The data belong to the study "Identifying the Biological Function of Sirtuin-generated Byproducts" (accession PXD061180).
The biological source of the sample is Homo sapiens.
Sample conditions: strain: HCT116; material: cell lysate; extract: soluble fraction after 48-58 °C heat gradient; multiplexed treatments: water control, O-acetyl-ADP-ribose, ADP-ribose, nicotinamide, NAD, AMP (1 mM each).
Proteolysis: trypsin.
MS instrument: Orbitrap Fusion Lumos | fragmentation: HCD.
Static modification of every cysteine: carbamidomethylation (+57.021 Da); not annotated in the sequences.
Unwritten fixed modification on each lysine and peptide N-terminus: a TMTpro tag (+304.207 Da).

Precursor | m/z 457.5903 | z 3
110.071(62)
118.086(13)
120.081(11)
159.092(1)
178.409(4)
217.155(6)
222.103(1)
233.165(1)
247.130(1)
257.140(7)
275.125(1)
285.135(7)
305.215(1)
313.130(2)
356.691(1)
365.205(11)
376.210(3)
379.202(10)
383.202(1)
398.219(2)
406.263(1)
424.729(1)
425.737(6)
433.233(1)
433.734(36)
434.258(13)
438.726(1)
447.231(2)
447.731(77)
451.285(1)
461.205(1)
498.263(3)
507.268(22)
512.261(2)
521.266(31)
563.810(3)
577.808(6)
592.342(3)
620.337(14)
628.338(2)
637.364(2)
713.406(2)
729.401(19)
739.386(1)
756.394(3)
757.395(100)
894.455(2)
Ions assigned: 118.09 is y1 | 217.16 is y2 | 434.26 is b1 | 620.34 is b2 | 757.40 is b3 | 379.20 is b3²⁺ | 894.46 is b4 | 447.73 is b4²⁺ | 521.27 is b5²⁺ | 577.81 is b6²⁺ | 739.39 is b3-H2O | 438.73 is b4-H2O²⁺ | 512.26 is b5-H2O²⁺ | 406.26 is a1 | 592.34 is a2 | 729.40 is a3 | 247.13 is internal HH-CO | 257.14 is internal HF-CO | 275.13 is internal HH | 285.14 is internal HF | 398.22 is internal HFL | 461.21 is internal WHH | 110.07 is imm. H | 120.08 is imm. F | 159.09 is imm. W | 305.22 is tag ion
Assignment: EWHHFLVV 0.99
Mods: only the fixed ones; Explained intensity: 78%; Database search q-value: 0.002; Protein match: Phosphatidylethanolamine-binding protein 1 (PEBP1, P30086); Observed mass: 1369.749 Da; Peptide ends: one end was not made by the enzyme; Order not shown by the fragments: none